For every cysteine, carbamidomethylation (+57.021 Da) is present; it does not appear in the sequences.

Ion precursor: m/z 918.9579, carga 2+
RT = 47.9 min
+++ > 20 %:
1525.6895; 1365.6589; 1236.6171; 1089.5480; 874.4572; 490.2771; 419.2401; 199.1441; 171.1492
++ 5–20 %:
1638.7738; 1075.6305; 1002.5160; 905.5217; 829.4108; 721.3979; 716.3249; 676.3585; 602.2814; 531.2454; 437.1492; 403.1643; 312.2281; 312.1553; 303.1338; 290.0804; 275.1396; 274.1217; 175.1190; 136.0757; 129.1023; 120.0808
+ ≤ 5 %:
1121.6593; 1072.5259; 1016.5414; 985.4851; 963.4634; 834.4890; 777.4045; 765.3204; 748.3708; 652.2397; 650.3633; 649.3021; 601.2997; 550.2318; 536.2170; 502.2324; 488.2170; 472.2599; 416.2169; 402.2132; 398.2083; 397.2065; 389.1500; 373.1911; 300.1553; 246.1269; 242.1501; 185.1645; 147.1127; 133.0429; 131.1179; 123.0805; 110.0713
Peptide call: VVICEFSQPTWAPFR
P(correct): 99%
Also possible: none
Formula: C86H125N21O22S; Monoisotopic mass: 1835.9029 Da; Mass error: -0.9 ppm; Bonds covered: 12 of 14; Order taken from the database: P13-F14
Annotated peaks:
120.0808: immonium F
133.0429: immonium C(cam)
171.1492: a2
175.1190: y1
199.1441: b2
246.1269: internal IC-28
274.1217: internal IC
290.0804: internal CE
312.2281: b3
373.1911: internal VIC
402.2132: y3-17
403.1643: internal ICE
419.2401: y3
437.1492: internal CEF
472.2599: b4
490.2771: y4
502.2324: internal VICE
550.2318: internal ICEF
601.2997: b5
676.3585: y5
748.3708: b6
777.4045: y6
874.4572: y7
963.4634: b8
985.4851: y8-17
1002.5160: y8
1072.5259: y9-17
1089.5480: y9
1236.6171: y10
1365.6589: y11
1525.6895: y12
1638.7738: y13
Looks chimeric with: GVLKPGVELVEPTSGNTGIALAYVAAAR/3 at m/z 918.51, with y6 650.3633, y7 721.3979, y8 834.4890, y9 905.5217, y11 1075.6305, b11 1121.6593

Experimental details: Digestion of the proteins employed trypsin. Data were collected with HCD fragmentation on Orbitrap Exploris 480.